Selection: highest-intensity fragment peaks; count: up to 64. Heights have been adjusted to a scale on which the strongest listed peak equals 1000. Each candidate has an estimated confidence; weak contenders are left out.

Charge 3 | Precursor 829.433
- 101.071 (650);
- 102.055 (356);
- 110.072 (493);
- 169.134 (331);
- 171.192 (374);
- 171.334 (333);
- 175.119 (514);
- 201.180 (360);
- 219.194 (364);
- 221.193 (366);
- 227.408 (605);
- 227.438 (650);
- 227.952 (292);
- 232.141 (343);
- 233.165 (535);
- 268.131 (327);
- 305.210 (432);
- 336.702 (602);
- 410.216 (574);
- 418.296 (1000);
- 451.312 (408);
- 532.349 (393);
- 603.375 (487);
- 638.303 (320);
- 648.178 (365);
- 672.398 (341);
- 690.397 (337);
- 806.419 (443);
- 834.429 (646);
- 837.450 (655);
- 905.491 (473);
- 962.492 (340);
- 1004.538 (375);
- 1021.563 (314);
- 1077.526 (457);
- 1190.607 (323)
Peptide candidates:
* (itraq8)-INASM(ox)LAQFIDQPVC(cam)FVGR | 0.99
Explained intensity: 46%; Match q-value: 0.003; Precursor neutral mass: 2485.277 Da
What each peak is: 175.119 is y1 | 232.141 is y2 | 638.303 is y5 | 834.429 is y7 | 962.492 is y8 | 1077.526 is y9 | 1190.607 is y10 | 418.296 is b1 | 532.349 is b2 | 603.375 is b3 | 690.397 is b4 | 837.450 is b5 | 1021.563 is b7 | 672.398 is b4-H2O | 1004.538 is b7-NH3 | 101.071 is immonium Q

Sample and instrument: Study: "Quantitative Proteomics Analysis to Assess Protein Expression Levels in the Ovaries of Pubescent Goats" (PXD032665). This one is from Capra hircus. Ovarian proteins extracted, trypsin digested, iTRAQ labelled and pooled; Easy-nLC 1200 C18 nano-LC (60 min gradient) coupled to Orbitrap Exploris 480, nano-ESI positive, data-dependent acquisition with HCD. Conditions of this sample: strain: Anhui white goat; material: ovary; itraq mix: prepubertal and pubertal ovaries. enzyme=trypsin.